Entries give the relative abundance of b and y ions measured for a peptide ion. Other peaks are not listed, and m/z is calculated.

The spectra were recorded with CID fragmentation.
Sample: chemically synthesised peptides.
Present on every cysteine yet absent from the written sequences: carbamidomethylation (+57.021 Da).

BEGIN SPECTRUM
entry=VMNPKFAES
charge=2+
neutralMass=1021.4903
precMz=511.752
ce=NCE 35
#m/z;интенсивность;отнесение
792.389;100;y7
678.346;55;y6
459.231;49;b8^2
917.455;36;b8
231.116;34;b2
345.159;34;b3
396.698;22;y7^2
788.412;14;b7
462.218;8;y8^2
453.198;5;y4
235.092;4;y2
581.293;3;y5
717.375;3;b6
570.307;2;b5
923.429;2;y8
442.212;1;b4
END SPECTRUM

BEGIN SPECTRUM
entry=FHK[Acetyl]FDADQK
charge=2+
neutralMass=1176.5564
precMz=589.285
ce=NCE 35
#m/z;интенсивность;отнесение
903.400;100;b7
893.436;99;y7
285.135;62;b2
723.331;43;y6
455.240;40;b3
516.233;38;b8^2
461.235;30;y4
717.336;26;b5
275.171;25;y2
1031.458;12;b8
576.262;10;y5
788.373;8;b6
602.309;6;b4
390.198;4;y3
301.658;2;b4^2
447.222;2;y7^2
452.203;2;b7^2
1030.495;2;y8
END SPECTRUM

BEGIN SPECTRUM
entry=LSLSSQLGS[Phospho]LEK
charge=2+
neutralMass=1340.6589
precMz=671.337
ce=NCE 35
#m/z;интенсивность;отнесение
613.259;100;y5
614.795;41;y11^2
571.279;40;y10^2
1028.466;30;y9
941.434;22;y8
616.330;18;b6
556.238;16;y4
729.414;14;b7
726.343;12;y6
401.239;10;b4
1141.550;9;y10
389.239;8;y3
1195.561;8;b11
471.221;7;y8^2
786.436;7;b8
276.155;6;y2
488.271;6;b5
427.705;5;y7^2
201.123;4;b2
314.207;4;b3
953.434;3;b9
854.402;2;y7
1066.518;2;b10
END SPECTRUM

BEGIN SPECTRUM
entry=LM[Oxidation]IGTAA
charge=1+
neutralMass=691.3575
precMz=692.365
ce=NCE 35
#m/z;интенсивность;отнесение
603.317;100;b6
432.245;53;y5
532.280;35;b5
374.211;15;b3
431.232;10;b4
261.127;8;b2
579.281;2;y6
END SPECTRUM

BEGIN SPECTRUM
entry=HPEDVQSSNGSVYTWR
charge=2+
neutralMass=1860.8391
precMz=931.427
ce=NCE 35
#m/z;интенсивность;отнесение
862.897;100;y15^2
1627.735;78;y14
1498.692;50;y13
1156.538;28;y10
1383.665;28;y12
625.309;17;y4
1284.597;17;y11
462.246;11;y3
868.431;11;y7
982.474;11;y8
1069.506;11;y9
1724.787;11;y15
569.742;6;b11^2
END SPECTRUM

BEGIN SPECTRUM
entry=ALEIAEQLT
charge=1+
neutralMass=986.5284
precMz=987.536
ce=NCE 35
#m/z;интенсивность;отнесение
868.477;100;b8
755.393;34;b7
627.335;9;b6
498.292;4;b5
427.255;3;b4
674.372;2;y6
490.251;1;y4
803.415;1;y7
END SPECTRUM

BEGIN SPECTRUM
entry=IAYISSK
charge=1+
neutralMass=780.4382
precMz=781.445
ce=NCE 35
#m/z;интенсивность;отнесение
597.324;100;y5
321.177;93;y3
348.192;73;b3
434.261;57;y4
461.276;26;b4
668.361;18;y6
635.340;15;b6
548.308;12;b5
234.145;7;y2
END SPECTRUM

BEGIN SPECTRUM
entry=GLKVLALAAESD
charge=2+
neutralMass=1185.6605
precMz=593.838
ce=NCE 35
#m/z;интенсивность;отнесение
695.481;100;b7
492.194;70;y5
766.519;70;b8
511.360;40;b5
676.315;38;y7
966.598;35;b10
421.157;29;y4
527.319;29;b11^2
837.556;29;b9
582.397;25;b6
605.278;23;y6
221.077;15;y2
350.119;10;y3
483.803;10;b10^2
888.467;9;y9
789.399;7;y8
398.276;6;b4
565.327;6;y11^2
508.785;5;y10^2
1016.562;4;y10
419.281;3;b9^2
299.208;2;b3
383.763;2;b8^2
1053.630;1;b11
END SPECTRUM

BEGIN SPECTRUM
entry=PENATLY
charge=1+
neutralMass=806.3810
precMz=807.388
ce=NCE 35
#m/z;интенсивность;отнесение
626.314;100;b6
513.230;27;b5
412.183;22;b4
341.146;16;b3
581.293;8;y5
467.250;2;y4
227.103;1;b2
396.213;1;y3
END SPECTRUM

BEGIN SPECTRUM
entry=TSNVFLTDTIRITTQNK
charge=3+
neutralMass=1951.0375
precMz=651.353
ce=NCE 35
#m/z;интенсивность;отнесение
775.930;100;y13^2
882.486;49;y15^2
825.465;21;y14^2
702.396;14;y12^2
402.198;13;b4
595.330;8;y10^2
645.854;8;y11^2
303.130;4;b3
537.817;4;y9^2
549.267;4;b5
704.394;4;y6
624.833;3;b11^2
926.002;3;y16^2
591.310;2;y5
662.351;2;b6
189.087;1;b2
430.751;1;y7^2
487.293;1;y8^2
731.899;1;b13^2
763.398;1;b7
782.422;1;b14^2
846.452;1;b15^2
END SPECTRUM

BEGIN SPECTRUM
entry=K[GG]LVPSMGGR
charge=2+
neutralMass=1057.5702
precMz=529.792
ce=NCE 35
#m/z;интенсивность;отнесение
604.287;100;y6
455.298;75;b3
703.356;37;y7
356.229;16;b2
289.162;2;y3
420.202;2;y4
507.234;2;y5
770.423;2;b6
816.440;2;y8
END SPECTRUM